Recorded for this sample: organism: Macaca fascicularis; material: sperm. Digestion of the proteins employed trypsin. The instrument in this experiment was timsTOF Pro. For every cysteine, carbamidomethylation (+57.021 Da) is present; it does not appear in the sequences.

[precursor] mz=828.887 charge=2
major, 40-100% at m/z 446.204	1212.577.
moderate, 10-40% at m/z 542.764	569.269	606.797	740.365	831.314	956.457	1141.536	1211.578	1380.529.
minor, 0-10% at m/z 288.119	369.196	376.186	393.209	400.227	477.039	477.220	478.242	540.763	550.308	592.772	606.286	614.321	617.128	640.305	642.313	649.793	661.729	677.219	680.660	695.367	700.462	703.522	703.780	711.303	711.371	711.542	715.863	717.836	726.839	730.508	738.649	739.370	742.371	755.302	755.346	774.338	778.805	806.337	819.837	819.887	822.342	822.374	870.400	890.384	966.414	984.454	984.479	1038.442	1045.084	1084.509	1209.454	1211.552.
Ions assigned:
y5: 446.20
b6: 569.27
b7 +A: 640.31
b8 +V: 739.37
b9 +M: 870.40
b10 +N: 984.45
b13 +VGA: 1211.58
b13(2+): 606.29
a8: 711.37
a10: 956.46
parent-H2O(2+): 819.89
Best hit: SGSHTVAVMNVGAPAAGM
P(correct): 0.85
Alternatives: none
Modified residues: none; Formula: C68H113N21O23S2; Monoisotopic mass: 1655.7760 Da; Explained intensity: 30%; Specificity: one end was not made by the enzyme; Residues whose order the peaks leave open: S1-V6, V11-A13, P14-M18